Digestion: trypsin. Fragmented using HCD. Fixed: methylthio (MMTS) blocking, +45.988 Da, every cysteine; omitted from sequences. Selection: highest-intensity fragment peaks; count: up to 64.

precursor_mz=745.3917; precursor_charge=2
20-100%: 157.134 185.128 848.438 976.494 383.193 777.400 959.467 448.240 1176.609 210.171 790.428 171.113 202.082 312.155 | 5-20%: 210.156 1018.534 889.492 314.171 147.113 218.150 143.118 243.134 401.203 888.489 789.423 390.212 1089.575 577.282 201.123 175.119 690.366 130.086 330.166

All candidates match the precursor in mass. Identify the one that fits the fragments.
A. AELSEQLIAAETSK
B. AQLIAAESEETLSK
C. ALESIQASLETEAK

Selected: C, ALESIQASLETEAK. Matching b and y ions: 5 for A, 1 for B and 13 for C.

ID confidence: 0.99
Identified fragments:
m/z 147.113: y1
m/z 218.150: y2
m/z 448.240: y4
m/z 577.282: y5
m/z 690.366: y6
m/z 777.400: y7
m/z 848.438: y8
m/z 976.494: y9
m/z 1089.575: y10
m/z 1176.609: y11
m/z 185.128: b2
m/z 314.171: b3
m/z 401.203: b4
m/z 130.086: y1-NH3
m/z 201.123: y2-NH3
m/z 330.166: y3-NH3
m/z 959.467: y9-NH3
m/z 383.193: b4-H2O
m/z 157.134: a2
m/z 243.134: internal-LE